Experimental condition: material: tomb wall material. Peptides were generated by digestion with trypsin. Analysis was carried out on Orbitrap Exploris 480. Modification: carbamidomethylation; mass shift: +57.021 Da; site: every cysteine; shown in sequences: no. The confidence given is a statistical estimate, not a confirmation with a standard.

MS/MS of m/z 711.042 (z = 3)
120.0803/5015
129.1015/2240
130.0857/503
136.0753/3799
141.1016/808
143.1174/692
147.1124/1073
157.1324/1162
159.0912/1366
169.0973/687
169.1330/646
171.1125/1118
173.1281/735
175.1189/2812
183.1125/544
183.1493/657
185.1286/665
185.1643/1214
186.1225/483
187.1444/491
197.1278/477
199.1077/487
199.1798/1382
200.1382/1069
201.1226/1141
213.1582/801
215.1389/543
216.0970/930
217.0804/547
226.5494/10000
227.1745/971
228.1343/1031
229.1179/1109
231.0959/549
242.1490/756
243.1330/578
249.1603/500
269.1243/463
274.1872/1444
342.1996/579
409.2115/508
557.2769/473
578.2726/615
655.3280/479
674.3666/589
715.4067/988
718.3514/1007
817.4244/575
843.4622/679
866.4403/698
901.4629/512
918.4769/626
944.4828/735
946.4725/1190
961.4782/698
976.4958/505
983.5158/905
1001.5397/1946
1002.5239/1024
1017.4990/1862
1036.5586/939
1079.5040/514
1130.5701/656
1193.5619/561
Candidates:
  AFRDEVVEAIGTQNLVDVR, probability 0.99
Molecular formula: C92H151N27O31
Calculated mass: 2130.1069 Da
Explained intensity: 29%
Bonds covered: 9 of 18
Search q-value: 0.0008
Neutral mass: 2130.104 Da
Order taken from the database: A1-V6, G11-T12, N14-D17
Ions assigned:
120.0803/5015 <immonium F>
129.1015/2240 <none>
130.0857/503 <none>
136.0753/3799 <none>
141.1016/808 <none>
143.1174/692 <none>
147.1124/1073 <none>
157.1324/1162 <none>
159.0912/1366 <none>
169.0973/687 <none>
169.1330/646 <none>
171.1125/1118 <none>
173.1281/735 <none>
175.1189/2812 <y1>
183.1125/544 <none>
183.1493/657 <none>
185.1286/665 <none>
185.1643/1214 <none>
186.1225/483 <none>
187.1444/491 <none>
197.1278/477 <none>
199.1077/487 <none>
199.1798/1382 <none>
200.1382/1069 <none>
201.1226/1141 <none>
213.1582/801 <none>
215.1389/543 <none>
216.0970/930 <none>
217.0804/547 <none>
226.5494/10000 <none>
227.1745/971 <none>
228.1343/1031 <none>
229.1179/1109 <none>
231.0959/549 <none>
242.1490/756 <int(AIG)>
243.1330/578 <none>
249.1603/500 <none>
269.1243/463 <none>
274.1872/1444 <y2>
342.1996/579 <none>
409.2115/508 <b7++>
557.2769/473 <b10-NH3++>
578.2726/615 <none>
655.3280/479 <none>
674.3666/589 <none>
715.4067/988 <y6>
718.3514/1007 <b6>
817.4244/575 <b7>
843.4622/679 <y7>
866.4403/698 <none>
901.4629/512 <none>
918.4769/626 <none>
944.4828/735 <none>
946.4725/1190 <b8>
961.4782/698 <none>
976.4958/505 <none>
983.5158/905 <y9-H2O>
1001.5397/1946 <y9>
1002.5239/1024 <none>
1017.4990/1862 <b9>
1036.5586/939 <none>
1079.5040/514 <none>
1130.5701/656 <b10>
1193.5619/561 <none>